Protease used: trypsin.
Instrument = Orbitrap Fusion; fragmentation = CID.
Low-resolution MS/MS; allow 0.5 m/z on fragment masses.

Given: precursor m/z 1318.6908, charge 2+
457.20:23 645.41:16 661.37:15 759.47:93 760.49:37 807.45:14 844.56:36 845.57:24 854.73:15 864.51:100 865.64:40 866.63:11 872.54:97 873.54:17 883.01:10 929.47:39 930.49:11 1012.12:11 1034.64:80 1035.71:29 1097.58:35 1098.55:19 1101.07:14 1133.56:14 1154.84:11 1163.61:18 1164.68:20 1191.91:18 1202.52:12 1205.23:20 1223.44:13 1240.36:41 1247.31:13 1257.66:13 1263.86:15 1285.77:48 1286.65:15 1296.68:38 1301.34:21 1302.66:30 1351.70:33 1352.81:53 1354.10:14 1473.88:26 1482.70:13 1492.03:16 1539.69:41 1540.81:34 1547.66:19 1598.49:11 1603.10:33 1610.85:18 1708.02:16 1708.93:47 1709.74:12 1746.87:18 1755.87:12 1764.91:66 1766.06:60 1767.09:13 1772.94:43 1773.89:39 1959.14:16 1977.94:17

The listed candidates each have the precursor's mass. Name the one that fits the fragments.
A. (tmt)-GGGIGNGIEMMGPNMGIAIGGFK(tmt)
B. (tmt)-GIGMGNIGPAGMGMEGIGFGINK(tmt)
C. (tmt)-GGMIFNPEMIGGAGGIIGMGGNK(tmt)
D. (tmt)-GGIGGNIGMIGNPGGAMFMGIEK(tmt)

Answer: B
In terms of matched b and y ions, the counts are 0 for A, 23 for B, 1 for C and 1 for D.

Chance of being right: 0.99
Ion assignments: 864.51 [y6+], 872.54 [b7+], 759.47 [b6+], 1034.64 [y8+], 1764.91 [y16+], 1766.06 [y16+ M+1], 1285.77 [b12+], 1772.94 [b17+], 1539.69 [y13+], 865.64 [y6+ M+1], 1773.89 [b17+ M+1], 929.47 [b8+], 760.49 [b6+ M+1], 1097.58 [b10+], 1540.81 [y13+ M+1], 1351.70 [y11+], 1035.71 [y8+ M+1], 1473.88 [b14+], 457.20 [b3+], 1098.55 [b10+ M+1], 1610.85 [y14+], 1163.61 [y9+], 1746.87 [y16-H2O+], 873.54 [b7+ M+1], 1708.02 [y15+], 645.41 [b5+], 854.73 [y15++], 1286.65 [b12+ M+1], 807.45 [y5+], 1482.70 [y12+], 1257.66 [a12+], 1755.87 [b17-NH3+], 930.49 [b8+ M+1], 883.01 [y16++]